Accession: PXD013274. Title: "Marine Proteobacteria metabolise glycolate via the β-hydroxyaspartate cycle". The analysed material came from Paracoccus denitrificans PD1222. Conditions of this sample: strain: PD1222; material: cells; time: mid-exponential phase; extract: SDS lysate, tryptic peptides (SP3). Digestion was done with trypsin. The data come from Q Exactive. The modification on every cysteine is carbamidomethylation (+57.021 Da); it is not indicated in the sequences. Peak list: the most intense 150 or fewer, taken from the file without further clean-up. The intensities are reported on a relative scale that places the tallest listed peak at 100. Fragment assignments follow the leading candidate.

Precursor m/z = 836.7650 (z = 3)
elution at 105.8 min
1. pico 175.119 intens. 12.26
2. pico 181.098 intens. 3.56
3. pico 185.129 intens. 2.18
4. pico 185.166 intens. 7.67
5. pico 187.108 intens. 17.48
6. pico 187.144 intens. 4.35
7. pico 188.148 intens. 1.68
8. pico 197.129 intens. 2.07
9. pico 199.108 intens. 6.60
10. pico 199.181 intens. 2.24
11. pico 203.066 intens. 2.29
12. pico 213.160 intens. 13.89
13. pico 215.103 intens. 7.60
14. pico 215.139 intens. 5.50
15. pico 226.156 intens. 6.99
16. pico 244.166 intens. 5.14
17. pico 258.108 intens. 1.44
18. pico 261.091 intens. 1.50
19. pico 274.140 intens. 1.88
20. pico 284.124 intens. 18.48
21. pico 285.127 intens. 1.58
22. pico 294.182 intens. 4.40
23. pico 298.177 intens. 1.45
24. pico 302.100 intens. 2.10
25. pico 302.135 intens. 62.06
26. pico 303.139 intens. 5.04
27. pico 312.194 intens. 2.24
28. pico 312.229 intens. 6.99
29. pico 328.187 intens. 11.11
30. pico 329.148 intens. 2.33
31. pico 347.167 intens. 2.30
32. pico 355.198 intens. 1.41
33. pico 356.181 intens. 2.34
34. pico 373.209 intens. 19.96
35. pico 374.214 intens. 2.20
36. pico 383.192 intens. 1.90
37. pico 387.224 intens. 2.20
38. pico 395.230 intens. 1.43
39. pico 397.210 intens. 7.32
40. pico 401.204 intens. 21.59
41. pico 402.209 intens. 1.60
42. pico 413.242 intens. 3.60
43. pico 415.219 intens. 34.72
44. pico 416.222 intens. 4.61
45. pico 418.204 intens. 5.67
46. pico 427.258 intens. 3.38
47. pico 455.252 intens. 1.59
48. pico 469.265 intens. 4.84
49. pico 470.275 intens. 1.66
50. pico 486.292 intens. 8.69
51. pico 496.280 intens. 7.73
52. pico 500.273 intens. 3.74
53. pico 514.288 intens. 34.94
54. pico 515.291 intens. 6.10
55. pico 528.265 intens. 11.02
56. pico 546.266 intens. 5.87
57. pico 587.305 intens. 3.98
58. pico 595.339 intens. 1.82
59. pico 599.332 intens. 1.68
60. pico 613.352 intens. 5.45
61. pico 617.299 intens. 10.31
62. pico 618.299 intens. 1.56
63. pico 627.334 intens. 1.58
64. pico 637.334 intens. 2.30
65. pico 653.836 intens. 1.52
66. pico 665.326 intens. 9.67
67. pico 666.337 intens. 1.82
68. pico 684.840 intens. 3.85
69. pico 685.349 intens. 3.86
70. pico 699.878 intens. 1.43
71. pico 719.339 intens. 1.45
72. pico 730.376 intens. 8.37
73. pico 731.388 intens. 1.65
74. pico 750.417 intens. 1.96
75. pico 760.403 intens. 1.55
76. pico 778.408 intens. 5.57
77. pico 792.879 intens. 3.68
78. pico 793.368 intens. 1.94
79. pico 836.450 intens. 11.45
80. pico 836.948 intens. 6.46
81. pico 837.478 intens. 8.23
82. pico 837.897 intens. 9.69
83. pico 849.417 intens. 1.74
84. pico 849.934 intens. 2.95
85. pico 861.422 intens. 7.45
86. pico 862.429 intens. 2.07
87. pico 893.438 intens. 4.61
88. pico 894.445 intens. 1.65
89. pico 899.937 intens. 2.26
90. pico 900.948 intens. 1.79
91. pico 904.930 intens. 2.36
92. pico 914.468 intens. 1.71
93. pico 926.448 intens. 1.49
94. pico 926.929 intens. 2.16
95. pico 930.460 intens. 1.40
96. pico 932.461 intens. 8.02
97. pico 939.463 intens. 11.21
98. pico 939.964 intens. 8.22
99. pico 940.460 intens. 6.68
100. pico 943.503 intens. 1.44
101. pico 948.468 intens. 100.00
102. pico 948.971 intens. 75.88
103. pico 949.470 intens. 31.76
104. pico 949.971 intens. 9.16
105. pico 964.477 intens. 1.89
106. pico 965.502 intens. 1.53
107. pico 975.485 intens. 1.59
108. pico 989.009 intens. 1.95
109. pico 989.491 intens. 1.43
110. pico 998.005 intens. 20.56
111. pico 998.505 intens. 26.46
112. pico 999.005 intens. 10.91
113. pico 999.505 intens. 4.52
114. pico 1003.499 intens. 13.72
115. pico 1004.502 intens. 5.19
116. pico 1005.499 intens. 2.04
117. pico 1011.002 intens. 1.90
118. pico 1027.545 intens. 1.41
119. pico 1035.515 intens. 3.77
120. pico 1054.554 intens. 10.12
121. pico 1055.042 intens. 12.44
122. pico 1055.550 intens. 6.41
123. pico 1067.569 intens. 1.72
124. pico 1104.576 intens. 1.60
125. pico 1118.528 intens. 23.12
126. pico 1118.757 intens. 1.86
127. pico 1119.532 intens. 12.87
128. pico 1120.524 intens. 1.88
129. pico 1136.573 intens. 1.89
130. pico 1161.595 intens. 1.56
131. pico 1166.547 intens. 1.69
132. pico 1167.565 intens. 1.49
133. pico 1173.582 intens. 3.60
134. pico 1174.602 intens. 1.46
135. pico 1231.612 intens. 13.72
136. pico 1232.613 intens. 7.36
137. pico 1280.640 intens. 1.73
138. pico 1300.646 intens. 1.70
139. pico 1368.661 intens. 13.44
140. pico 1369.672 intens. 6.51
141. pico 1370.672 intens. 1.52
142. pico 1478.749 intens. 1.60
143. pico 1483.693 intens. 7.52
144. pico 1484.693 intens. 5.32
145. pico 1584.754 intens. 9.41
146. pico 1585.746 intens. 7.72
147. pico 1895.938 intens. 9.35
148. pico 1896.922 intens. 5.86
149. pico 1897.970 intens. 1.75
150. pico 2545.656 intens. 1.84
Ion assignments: y1 = 175.119, y3 = 347.167, y4 = 418.204, y5 = 546.266, y6 = 617.299, y7 = 730.376, y8 = 861.422, y9 = 932.461, y10 = 1003.499, y11 = 1118.528, y12 = 1231.612, y13 = 1368.661, y13²⁺ = 684.840, y14 = 1483.693, y15 = 1584.754, y15²⁺ = 792.879, y16²⁺ = 849.417, y17²⁺ = 899.937, y18 = 1895.938, y18²⁺ = 948.468, y19²⁺ = 998.005, y20²⁺ = 1054.554, y22²⁺ = 1161.595, b2 = 187.108, b3 = 302.135, b4 = 401.204, b5 = 514.288, b6 = 613.352, y18-H2O²⁺ = 939.463, y19-H2O²⁺ = 989.009, y19-NH3²⁺ = 989.491, b3-H2O = 284.124, b4-H2O = 383.192, b5-H2O = 496.280, b6-H2O = 595.339, a3 = 274.140, a4 = 373.209, a5 = 486.292, int. PT-H2O = 181.098, int. LA = 185.129, int. VL-CO = 185.166, int. TI-CO = 187.144, int. VP = 197.129, int. PT = 199.108, int. SD = 203.066, int. VL = 213.160, int. DV = 215.103, int. TI = 215.139, int. DAA = 258.108, int. PTI-H2O = 294.182, int. VPT = 298.177, int. PTI = 312.194, int. VLV = 312.229, int. DVL = 328.187, int. PTIT = 413.242, int. SDVL = 415.219, int. DVLV = 427.258, int. PTITD = 528.265, int. PTITDH = 665.326, b3-H2O iso1 = 285.127, b3 iso1 = 303.139, a4 iso1 = 374.214, b4 iso1 = 402.209, int. SDVL iso1 = 416.222, b5 iso1 = 515.291, y6 iso1 = 618.299, y8 iso1 = 862.429, y18-H2O²⁺ iso1 = 939.964, y18-H2O²⁺ iso2 = 940.460, y18²⁺ iso1 = 948.971, y18²⁺ iso2 = 949.470, y18²⁺ iso3 = 949.971, y19²⁺ iso1 = 998.505, y19²⁺ iso2 = 999.005, y19²⁺ iso3 = 999.505, y10 iso1 = 1004.502, y10 iso2 = 1005.499, y11 iso1 = 1119.532, y12 iso1 = 1232.613, y13 iso1 = 1369.672, y13 iso2 = 1370.672, y14 iso1 = 1484.693, y15 iso1 = 1585.746
Best candidate: VSDVLVPTITDHIDAAMLAQAGDR
ID confidence: near certain, 99%
Mods: none; Formula: C107H178N30O37S; Monoisotopic mass: 2507.2690 Da; Precursor error: +1.7 ppm; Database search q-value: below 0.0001; From protein: Glyoxylate reductase (Pden_1941, A1B3E0); Protein positions: 56-79; Taxon: Paracoccus denitrificans; Measured neutral mass: 2507.273 Da; Order not fixed by the main ion series: V1-S2, G22-D23